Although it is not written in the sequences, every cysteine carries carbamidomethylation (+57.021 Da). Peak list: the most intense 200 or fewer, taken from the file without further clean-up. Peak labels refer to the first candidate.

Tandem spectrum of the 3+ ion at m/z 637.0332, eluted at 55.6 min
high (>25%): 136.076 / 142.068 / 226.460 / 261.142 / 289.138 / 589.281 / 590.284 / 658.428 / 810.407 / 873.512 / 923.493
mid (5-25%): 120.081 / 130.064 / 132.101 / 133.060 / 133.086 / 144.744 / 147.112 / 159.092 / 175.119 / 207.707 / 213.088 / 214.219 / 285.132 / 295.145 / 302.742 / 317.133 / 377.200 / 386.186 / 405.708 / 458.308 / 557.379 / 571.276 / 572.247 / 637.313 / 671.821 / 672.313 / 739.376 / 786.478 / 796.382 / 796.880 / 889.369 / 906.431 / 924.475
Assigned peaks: 175.119 [y1], 458.308 [y4], 557.379 [y5], 658.428 [y6], 786.478 [y7], 873.512 [y8], 739.376 [b8], 810.407 [b9], 923.493 [b10]
Leading candidate: PGVNQTAAALLSQTVGLLR (very high, 99%)
Modifications: none
Molecular formula: C83H145N25O26
Calculated monoisotopic mass: 1908.0793 Da
Share of listed intensity explained: 23%
Observed mass: 1908.078 Da

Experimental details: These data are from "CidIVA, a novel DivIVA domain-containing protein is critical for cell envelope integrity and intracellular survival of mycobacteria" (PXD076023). Experimental condition: organism: Mycobacterium smegmatis; material: cell lysate immunoprecipitate; treatment: anti-FLAG pull-down; time: 12 h growth. Proteolysis: trypsin. Mass spectrometer orbitrap, fragmentation HCD.